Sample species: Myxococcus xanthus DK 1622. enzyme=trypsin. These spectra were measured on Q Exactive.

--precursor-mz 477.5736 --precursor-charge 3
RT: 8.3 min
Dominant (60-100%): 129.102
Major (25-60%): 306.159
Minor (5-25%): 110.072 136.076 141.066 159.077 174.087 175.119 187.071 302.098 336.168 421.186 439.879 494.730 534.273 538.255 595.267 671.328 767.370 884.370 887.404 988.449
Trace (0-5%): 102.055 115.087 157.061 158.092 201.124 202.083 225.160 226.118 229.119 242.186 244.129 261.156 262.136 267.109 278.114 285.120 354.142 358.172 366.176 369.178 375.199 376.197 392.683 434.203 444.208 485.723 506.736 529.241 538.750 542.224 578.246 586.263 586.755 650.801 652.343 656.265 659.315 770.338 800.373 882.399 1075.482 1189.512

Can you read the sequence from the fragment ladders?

In neutral form, the 3+ precursor at m/z 477.5736 has a mass of 1429.699 Da.

From a start of water plus a proton (19.018), the y ions read from the C-terminal end:
y1 175.119: +156.101 = R
y2 306.159: +131.040 = M
y3 421.186: +115.027 = D
y4 534.273: +113.087 = L/I
y5 671.328: +137.055 = H
y6 800.373: +129.045 = E
y7 887.404: +87.031 = S
y8 988.449: +101.045 = T
y9 1075.482: +87.033 = S
From the end of the y ladder to the whole peptide (MH+): 355.22 = an unresolved gap

Putting the steps together: <355.22>STSEHLDMR. This is not a full sequence. L stands for leucine or isoleucine, which have the same mass.

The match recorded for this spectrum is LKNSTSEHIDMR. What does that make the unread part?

The gap of 355.22 is LKN, calculated 355.222.
Calculated mass 1429.698 Da; observed 1429.699 Da.

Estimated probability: 99%
Ion assignments: 102.055 (immonium E), 110.072 (immonium H), 158.092 (y1-17), 174.087 (int(NS-28)), 175.119 (y1), 201.124 (int(ID-28)), 202.083 (int(NS)), 225.160 (b2-17), 229.119 (int(ID)), 242.186 (b2), 267.109 (int(EH)), 306.159 (y2), 336.168 (y5^2), 354.142 (int(SEH)), 366.176 (int(HID)), 421.186 (y3), 439.879 (y11^3), 444.208 (y7^2), 485.723 (y8-18^2), 494.730 (y8^2), 529.241 (y9-18^2), 534.273 (y4), 586.263 (y10-18^2), 586.755 (y10-17^2), 595.267 (y10^2), 650.801 (y11-17^2), 659.315 (y11^2), 671.328 (y5), 800.373 (y6), 887.404 (y7), 988.449 (y8), 1075.482 (y9)